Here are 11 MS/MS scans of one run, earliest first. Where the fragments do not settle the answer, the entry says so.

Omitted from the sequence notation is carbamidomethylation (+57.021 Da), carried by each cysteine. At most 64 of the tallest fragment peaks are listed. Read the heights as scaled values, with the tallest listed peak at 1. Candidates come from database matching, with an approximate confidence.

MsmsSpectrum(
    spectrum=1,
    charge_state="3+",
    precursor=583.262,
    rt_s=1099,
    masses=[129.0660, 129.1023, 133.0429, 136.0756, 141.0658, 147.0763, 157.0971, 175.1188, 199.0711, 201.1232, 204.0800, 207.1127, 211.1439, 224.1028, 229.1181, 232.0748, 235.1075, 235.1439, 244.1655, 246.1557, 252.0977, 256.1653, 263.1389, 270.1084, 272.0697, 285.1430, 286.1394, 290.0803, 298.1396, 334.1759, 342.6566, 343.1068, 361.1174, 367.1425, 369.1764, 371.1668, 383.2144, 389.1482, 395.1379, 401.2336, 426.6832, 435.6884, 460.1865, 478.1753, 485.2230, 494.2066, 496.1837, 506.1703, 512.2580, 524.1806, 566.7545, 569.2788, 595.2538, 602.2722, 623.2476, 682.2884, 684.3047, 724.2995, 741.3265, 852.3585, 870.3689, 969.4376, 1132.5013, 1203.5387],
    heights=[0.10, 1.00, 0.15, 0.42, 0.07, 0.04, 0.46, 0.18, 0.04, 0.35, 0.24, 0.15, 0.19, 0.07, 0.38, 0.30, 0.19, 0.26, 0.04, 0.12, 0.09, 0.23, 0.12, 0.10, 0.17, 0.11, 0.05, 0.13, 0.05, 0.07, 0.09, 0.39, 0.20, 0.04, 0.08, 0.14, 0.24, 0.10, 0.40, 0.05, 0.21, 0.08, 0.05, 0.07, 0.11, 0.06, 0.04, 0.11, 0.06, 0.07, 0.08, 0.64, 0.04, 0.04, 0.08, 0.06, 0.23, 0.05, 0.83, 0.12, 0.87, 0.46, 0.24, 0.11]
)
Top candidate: none found

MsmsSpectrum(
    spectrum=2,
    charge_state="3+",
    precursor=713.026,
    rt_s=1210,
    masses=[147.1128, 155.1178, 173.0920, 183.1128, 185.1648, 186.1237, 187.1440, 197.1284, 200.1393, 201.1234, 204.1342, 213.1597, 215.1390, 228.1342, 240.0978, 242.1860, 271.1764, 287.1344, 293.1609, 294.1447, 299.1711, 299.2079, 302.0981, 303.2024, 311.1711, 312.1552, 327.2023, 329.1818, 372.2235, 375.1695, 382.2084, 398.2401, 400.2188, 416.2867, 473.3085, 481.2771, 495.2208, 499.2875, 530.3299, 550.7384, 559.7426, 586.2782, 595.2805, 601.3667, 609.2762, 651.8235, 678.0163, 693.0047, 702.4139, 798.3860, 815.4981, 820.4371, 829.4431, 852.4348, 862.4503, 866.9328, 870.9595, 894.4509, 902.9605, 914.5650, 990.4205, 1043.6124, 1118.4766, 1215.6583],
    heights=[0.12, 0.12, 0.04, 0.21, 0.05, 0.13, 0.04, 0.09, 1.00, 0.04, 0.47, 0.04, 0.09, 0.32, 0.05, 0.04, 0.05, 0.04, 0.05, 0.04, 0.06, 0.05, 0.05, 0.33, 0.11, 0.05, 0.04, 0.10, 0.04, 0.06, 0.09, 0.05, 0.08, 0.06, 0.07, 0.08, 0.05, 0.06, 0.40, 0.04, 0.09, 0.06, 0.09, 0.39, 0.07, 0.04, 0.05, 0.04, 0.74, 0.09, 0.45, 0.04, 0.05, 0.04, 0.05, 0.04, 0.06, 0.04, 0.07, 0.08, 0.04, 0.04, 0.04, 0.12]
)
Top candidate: none found

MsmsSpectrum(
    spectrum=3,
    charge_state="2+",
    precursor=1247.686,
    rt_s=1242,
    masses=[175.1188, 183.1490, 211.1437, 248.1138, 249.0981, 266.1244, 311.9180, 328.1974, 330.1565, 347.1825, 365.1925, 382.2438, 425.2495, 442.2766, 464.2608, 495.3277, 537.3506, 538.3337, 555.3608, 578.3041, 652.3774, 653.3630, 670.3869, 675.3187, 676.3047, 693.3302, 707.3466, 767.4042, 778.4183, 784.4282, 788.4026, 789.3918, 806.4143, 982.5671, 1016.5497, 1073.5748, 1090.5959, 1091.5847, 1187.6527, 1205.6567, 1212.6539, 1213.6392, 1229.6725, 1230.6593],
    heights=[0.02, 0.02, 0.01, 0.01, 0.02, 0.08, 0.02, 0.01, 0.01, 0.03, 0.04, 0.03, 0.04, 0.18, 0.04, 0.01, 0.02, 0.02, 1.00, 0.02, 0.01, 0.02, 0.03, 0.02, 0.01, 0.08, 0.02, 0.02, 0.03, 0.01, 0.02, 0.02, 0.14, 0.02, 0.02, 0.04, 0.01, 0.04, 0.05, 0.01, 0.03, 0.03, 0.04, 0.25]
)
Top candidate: no peptide assigned

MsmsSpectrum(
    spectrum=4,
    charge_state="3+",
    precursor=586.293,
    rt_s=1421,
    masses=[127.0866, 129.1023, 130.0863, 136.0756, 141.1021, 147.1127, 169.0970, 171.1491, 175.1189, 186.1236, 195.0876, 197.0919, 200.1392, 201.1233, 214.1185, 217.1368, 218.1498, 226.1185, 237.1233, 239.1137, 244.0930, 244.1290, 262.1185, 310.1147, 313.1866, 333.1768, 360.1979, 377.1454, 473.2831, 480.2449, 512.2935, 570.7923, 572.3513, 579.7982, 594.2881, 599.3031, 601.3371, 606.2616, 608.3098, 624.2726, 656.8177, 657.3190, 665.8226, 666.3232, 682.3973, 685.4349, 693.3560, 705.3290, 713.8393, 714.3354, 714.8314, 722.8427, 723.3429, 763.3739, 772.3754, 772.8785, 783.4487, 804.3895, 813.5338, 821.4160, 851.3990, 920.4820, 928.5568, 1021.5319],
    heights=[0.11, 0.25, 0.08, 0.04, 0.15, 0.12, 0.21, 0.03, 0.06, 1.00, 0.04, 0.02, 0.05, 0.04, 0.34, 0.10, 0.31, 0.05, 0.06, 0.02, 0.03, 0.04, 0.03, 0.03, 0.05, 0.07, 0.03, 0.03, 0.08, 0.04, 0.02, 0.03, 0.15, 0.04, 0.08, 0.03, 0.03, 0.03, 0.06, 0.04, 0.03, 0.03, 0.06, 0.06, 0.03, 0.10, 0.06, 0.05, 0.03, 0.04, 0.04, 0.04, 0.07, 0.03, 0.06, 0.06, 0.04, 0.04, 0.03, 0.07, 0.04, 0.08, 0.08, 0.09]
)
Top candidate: NVVNNGHTVQVNFDAK picked at isotope +1
Assignment confidence: probable
Modifications: none
Residues whose order the peaks leave open: N1-V2
Peaks accounted for: 129.1023: y1-H2O+, 130.0863: y1-NH3+, 147.1127: y1+, 186.1236: a2+, 195.0876: internal GH, 197.0919: b2-NH3+, 200.1392: y2-H2O+, 201.1233: y2-NH3+, 214.1185: b2+, 218.1498: y2+, 239.1137: internal HT, 262.1185: internal NF, 313.1866: b3+, 333.1768: y3+, 377.1454: internal NFD, 480.2449: y4+, 570.7923: y10-H2O++, 579.7982: y10++, 594.2881: y5+, 599.3031: y11-H2O++, 608.3098: y11++, 656.8177: y12-NH3++, 657.3190: y12-NH3++ 13C, 693.3560: y6+, 713.8393: y13-NH3++, 714.3354: y13-NH3++ 13C, 714.8314: y13-NH3++ 13C2, 763.3739: y14-NH3++, 804.3895: y7-NH3+, 821.4160: y7+, 920.4820: y8+, 1021.5319: y9+

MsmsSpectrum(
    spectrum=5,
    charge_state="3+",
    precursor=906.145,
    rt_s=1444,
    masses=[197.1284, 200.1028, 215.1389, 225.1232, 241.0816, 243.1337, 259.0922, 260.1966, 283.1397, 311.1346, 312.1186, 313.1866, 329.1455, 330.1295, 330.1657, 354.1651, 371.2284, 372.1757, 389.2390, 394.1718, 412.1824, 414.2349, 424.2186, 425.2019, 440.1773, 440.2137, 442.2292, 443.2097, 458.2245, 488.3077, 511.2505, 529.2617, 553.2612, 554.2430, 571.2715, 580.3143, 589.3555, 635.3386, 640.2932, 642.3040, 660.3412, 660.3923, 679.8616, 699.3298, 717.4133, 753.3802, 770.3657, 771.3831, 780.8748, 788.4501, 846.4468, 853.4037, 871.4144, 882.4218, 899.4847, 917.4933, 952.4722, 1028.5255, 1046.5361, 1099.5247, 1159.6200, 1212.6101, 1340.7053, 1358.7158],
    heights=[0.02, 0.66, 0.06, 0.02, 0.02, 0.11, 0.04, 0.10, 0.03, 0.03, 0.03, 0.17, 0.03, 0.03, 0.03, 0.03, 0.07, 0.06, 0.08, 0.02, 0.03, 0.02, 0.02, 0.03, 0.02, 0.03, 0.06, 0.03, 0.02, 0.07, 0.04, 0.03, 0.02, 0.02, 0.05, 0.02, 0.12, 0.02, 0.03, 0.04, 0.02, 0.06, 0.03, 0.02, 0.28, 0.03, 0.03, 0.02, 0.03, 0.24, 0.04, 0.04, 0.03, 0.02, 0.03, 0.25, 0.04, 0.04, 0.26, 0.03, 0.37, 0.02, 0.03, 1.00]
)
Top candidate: unassigned

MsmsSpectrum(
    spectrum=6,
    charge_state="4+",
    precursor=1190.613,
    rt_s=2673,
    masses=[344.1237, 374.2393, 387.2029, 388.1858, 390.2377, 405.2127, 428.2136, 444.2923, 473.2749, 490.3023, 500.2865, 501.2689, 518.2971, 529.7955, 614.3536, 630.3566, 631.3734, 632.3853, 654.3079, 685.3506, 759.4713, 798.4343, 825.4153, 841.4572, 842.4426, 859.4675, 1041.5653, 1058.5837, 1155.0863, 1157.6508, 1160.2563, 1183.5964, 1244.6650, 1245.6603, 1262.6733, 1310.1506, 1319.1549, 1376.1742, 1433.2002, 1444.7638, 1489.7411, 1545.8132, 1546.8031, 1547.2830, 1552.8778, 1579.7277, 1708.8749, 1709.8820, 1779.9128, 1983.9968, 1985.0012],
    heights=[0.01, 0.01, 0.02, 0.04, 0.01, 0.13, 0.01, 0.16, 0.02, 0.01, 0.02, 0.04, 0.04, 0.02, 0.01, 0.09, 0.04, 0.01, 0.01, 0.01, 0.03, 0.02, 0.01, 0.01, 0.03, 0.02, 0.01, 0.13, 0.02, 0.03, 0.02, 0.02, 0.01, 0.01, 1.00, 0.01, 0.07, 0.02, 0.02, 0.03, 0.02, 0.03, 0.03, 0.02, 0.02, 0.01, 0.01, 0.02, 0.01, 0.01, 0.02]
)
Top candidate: none found

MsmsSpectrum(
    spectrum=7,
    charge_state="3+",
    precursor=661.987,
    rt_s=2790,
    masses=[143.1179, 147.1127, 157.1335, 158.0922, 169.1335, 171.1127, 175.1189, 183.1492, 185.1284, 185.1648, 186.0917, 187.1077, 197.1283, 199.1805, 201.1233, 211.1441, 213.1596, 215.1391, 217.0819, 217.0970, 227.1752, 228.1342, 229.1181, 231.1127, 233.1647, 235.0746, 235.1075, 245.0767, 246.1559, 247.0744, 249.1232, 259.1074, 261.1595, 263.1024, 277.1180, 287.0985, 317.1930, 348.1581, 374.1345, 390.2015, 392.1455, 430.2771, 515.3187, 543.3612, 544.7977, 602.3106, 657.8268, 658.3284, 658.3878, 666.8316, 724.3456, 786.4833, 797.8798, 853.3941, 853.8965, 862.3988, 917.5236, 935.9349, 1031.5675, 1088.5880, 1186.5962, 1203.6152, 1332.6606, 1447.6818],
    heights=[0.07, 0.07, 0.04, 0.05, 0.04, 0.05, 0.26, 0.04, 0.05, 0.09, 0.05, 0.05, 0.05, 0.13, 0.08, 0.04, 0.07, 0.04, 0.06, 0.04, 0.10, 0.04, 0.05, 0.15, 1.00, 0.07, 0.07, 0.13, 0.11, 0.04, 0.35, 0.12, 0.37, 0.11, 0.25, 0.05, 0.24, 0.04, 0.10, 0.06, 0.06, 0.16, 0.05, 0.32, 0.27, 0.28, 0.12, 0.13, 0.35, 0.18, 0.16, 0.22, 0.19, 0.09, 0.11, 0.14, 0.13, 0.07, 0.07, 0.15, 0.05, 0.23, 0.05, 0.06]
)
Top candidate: not identified

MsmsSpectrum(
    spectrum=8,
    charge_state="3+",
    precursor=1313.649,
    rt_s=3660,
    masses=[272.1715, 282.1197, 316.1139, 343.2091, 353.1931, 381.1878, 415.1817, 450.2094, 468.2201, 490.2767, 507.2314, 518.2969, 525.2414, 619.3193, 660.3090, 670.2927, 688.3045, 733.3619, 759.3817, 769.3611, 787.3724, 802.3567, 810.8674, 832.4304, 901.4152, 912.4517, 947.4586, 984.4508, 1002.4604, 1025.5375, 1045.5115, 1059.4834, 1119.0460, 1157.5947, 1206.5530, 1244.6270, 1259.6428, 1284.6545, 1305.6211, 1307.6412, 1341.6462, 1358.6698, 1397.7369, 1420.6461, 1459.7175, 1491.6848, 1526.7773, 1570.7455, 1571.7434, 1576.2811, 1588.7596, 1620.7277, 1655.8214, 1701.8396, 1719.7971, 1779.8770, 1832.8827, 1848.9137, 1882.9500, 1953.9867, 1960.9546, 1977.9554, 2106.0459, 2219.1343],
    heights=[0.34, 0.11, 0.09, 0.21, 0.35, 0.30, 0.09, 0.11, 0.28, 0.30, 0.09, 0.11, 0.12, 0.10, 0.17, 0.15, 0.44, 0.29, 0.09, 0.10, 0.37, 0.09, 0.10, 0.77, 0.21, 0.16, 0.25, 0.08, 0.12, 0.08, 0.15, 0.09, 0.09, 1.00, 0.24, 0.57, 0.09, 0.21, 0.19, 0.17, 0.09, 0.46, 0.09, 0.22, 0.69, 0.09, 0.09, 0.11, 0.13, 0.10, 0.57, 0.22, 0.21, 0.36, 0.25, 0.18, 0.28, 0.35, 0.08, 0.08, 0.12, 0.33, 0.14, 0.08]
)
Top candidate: unknown

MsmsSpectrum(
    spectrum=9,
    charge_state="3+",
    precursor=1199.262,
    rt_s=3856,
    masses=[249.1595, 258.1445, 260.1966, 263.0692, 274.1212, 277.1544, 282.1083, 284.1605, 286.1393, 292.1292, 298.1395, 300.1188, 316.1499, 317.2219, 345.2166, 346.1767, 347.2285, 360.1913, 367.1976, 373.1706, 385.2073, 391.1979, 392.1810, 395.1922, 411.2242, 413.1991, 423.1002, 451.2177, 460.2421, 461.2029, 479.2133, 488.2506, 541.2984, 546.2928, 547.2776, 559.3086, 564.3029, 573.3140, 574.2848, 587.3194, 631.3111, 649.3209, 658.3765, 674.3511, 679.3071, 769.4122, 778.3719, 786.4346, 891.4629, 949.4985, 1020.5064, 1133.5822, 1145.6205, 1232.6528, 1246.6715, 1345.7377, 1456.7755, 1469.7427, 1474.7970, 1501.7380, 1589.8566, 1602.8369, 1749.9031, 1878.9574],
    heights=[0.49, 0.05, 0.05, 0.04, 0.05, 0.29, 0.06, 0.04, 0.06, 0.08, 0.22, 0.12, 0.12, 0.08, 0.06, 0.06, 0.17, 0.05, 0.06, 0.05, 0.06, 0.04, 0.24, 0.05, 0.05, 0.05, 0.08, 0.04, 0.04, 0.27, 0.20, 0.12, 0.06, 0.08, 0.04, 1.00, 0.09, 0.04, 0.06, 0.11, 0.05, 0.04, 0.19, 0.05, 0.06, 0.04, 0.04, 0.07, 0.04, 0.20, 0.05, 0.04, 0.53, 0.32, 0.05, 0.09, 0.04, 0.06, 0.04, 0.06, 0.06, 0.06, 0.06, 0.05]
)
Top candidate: no peptide assigned

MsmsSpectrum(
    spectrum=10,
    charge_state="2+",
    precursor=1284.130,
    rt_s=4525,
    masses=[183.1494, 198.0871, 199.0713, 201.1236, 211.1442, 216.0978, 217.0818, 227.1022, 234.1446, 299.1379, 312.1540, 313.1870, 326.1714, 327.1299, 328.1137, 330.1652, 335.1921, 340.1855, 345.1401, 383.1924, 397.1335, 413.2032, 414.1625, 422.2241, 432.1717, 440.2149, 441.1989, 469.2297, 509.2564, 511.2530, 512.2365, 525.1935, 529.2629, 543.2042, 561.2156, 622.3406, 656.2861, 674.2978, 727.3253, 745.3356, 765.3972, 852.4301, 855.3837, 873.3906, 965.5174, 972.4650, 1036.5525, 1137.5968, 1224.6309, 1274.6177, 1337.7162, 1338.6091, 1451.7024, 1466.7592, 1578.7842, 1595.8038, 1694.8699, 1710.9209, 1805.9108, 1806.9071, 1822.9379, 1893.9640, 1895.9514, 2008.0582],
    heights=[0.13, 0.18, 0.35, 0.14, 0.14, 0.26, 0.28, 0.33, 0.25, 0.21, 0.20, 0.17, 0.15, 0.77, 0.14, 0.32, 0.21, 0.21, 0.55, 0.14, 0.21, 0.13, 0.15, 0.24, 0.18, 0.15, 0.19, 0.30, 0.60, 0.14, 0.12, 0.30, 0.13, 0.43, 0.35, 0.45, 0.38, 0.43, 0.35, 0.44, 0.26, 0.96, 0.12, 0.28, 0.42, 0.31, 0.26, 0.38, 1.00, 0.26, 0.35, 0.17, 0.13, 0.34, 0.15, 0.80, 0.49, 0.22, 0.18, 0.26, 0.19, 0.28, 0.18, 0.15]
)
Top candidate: unassigned

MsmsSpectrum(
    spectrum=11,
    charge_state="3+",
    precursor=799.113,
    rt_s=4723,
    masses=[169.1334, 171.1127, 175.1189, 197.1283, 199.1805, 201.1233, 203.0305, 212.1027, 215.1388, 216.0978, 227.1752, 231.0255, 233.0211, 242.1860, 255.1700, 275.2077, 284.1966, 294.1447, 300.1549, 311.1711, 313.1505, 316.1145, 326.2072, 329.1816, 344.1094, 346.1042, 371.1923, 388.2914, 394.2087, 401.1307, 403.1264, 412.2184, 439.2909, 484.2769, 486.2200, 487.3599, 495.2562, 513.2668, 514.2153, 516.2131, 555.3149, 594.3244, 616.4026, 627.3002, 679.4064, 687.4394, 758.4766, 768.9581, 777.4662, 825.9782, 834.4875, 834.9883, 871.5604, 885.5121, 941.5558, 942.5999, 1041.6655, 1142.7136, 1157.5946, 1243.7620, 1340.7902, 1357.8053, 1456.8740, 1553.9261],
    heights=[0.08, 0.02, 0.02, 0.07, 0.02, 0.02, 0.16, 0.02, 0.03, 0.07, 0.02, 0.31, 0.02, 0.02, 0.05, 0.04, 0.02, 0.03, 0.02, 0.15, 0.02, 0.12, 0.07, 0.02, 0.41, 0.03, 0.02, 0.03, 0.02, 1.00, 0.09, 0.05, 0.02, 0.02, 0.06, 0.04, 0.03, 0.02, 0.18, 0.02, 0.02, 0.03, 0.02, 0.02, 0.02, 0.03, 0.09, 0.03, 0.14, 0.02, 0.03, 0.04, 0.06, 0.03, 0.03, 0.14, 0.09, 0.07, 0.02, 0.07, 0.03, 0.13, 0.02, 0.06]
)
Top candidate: no reliable match

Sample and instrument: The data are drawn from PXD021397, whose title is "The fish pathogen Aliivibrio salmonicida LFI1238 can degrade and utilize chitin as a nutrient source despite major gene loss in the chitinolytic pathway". Sample origin: Aliivibrio salmonicida LFI1238. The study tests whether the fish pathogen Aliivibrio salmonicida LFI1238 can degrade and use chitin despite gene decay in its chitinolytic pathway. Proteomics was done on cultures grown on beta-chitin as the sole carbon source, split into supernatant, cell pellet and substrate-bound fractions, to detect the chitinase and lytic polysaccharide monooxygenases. Recorded for this sample: strain: LFI1238; medium: minimal medium with 1% beta-chitin as sole carbon source; time: mid-exponential phase. Digestion: trypsin. Spectra from Q Exactive, fragmentation method HCD.